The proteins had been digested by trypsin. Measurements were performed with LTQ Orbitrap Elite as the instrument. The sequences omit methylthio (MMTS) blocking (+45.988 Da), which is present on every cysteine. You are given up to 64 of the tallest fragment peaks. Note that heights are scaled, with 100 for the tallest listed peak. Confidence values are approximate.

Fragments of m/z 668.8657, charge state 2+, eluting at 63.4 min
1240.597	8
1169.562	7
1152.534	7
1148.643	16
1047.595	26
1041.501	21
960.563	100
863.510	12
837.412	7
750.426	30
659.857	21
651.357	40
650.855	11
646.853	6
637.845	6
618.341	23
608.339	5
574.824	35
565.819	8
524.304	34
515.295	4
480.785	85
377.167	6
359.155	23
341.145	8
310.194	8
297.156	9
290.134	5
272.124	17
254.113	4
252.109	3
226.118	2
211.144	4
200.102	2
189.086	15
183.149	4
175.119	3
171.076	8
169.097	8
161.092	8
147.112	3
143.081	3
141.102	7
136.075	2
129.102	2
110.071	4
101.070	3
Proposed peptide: TSTSPIVKSFNR (prob. 0.99)
Modifications: none
Precursor mass error: +1.6 ppm
Backbone bonds with an ion: 8 of 11
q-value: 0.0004
Residues the ladder does not order: K8-N11
Peak annotations: 960.56 (y8); 480.79 (y8^2); 651.36 (y5); 574.82 (y10^2); 524.30 (y9^2); 750.43 (y6); 1047.60 (y9); 359.16 (b4-H2O); 618.34 (y11^2); 659.86 (p-H2O^2); 272.12 (b3-H2O); 1148.64 (y10); 189.09 (b2); 863.51 (y7); 171.08 (b2-H2O); 161.09 (a2); 565.82 (y10-H2O^2); 377.17 (b4); 290.13 (b3); 183.15 (internal PI-CO); 211.14 (internal PI); 515.30 (y9-H2O^2); 175.12 (y1)